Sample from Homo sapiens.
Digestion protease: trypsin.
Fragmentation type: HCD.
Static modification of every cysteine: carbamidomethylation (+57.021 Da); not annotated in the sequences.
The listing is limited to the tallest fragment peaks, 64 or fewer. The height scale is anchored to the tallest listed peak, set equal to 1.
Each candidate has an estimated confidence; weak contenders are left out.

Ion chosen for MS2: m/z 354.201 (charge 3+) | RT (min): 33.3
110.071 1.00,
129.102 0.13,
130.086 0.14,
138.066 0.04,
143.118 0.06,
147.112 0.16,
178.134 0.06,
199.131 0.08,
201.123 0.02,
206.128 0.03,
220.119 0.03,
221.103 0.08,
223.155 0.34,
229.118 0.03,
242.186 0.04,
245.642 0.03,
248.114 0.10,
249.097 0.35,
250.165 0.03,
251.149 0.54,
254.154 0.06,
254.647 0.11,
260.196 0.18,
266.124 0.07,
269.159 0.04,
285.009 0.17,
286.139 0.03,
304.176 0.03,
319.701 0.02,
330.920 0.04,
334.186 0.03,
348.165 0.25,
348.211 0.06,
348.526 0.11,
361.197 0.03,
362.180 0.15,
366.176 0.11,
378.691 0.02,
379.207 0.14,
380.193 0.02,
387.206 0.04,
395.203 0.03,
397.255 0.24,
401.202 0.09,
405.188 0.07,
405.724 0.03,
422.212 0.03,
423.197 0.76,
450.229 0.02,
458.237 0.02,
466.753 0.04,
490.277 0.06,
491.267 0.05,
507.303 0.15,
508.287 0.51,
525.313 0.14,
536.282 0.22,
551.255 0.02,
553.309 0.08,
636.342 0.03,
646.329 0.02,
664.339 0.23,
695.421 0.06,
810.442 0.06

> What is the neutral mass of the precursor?
1059.581 Da, i.e. (m/z − 1.00728) × 3.

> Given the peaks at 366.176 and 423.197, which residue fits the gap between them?
It works out to 57.021, which fits glycine (G) (residue mass 57.021).

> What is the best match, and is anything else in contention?
HLN[Deamidated]GLQHLK
ID confidence: 99%

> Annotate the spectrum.
immonium H 110.07; y1-H2O 129.10; y1-NH3 130.09; y1 147.11; y3++ 199.13; int. LN[Deamidated]-CO 201.12; a2 223.16; int. LN[Deamidated] 229.12; y2-H2O 242.19; b2 251.15; y4-NH3++ 254.65; y2 260.20; int. QH 266.12; int. LN[Deamidated]G 286.14; y5++ 319.70; b3-H2O 348.17; y6++ 348.21; parent-NH3+++ 348.53; b3 366.18; int. LQH 379.21; a4 395.20; y3 397.26; b7++ 401.20; b4-H2O 405.19; y7++ 405.72; b4 423.20; y4-H2O 507.30; y4-NH3 508.29; y4 525.31; b5 536.28; a6 636.34; b6-H2O 646.33; b6 664.34; y6 695.42; y7 810.44

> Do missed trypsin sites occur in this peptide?
No site was missed.

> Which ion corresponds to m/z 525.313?
m/z 525.313 is labelled y4, which refers to the last 4 residues (QHLK), charge 1+.

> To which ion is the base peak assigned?
m/z 110.071 is assigned as immonium H, that is, the immonium ion of histidine.